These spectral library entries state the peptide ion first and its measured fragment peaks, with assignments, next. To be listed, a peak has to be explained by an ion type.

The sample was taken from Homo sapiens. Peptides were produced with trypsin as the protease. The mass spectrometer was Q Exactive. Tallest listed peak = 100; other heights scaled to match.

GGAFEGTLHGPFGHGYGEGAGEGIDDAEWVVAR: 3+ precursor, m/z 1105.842
(175.119 5.7) [y1], (630.376 4.6) [y5], (830.450 6.7) [y7],
(870.405 12.8) [b9], (927.431 6.5) [b10], (945.471 8.4) [y8],
(1043.468 9.3) [b22²⁺], (1060.506 10.8) [y9], (1223.568 6.7) [y24²⁺],
(1228.576 4.0) [b13], (1230.608 19.2) [y11], (1292.099 4.9) [y25²⁺],
(1348.633 4.8) [y26²⁺], (1359.655 4.6) [y12], (1365.633 8.2) [b14],
(1416.677 7.9) [y13], (1422.652 5.6) [b15], (1427.674 3.2) [y28²⁺],
(1544.739 8.6) [y15], (1557.723 4.0) [a16], (1585.721 8.3) [b16],
(1828.792 5.8) [b19], (1899.840 8.7) [b20], (1950.884 3.3) [y19],
(2371.057 4.9) [b25], (2389.090 4.3) [y23], (2983.364 3.3) [y29],
(3315.511 100.0) [p]
Certainty: 99%

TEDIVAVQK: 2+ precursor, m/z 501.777
(143.117 3.4) [VA-CO internal], (147.112 6.6) [y1], (171.112 5.2) [VA internal],
(185.164 1.4) [IV-CO internal], (201.123 9.0) [DI-CO internal], (203.102 73.0) [a2],
(213.086 3.6) [b2-H2O], (213.159 1.3) [IV internal], (228.134 6.8) [VQ internal],
(229.117 7.2) [DI internal], (231.097 35.7) [b2], (245.076 5.0) [ED internal],
(257.160 10.7) [y2-H2O], (258.143 19.9) [y2-NH3], (275.170 21.9) [y2],
(284.195 4.4) [IVA internal], (299.170 3.7) [AVQ internal], (328.113 6.8) [b3-H2O],
(328.185 17.1) [DIV internal], (346.123 45.0) [b3], (374.238 20.1) [y3],
(398.238 2.7) [VAVQ internal], (399.222 35.8) [DIVA internal], (428.251 1.2) [y4-NH3],
(431.212 5.0) [a4], (445.275 42.9) [y4], (459.203 4.1) [b4],
(492.768 2.4) [p-H2O²⁺], (493.261 2.0) [p-NH3²⁺], (544.344 47.7) [y5],
(657.428 21.8) [y6], (755.428 2.3) [y7-NH3], (772.455 100.0) [y7],
(901.494 8.4) [y8]
Certainty: 99%

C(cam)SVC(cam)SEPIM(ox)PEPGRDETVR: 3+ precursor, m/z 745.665
(175.118 9.6) [y1], (220.075 8.9) [a2], (230.060 7.9) [b2-H2O],
(248.070 17.1) [b2], (329.127 25.3) [b3-H2O], (347.138 16.4) [b3],
(504.276 7.2) [y4], (578.296 14.0) [y10²⁺], (929.481 13.3) [y8],
(936.416 4.8) [y16-NH3²⁺], (1138.552 5.2) [y10-NH3], (1448.750 50.6) [y13-CH4SO],
(1512.745 87.8) [y13], (1641.795 15.3) [y14], (1728.819 73.5) [y15],
(1824.849 44.2) [y16-CH4SO], (1888.850 100.0) [y16], (1987.916 26.2) [y17]
Certainty: 99%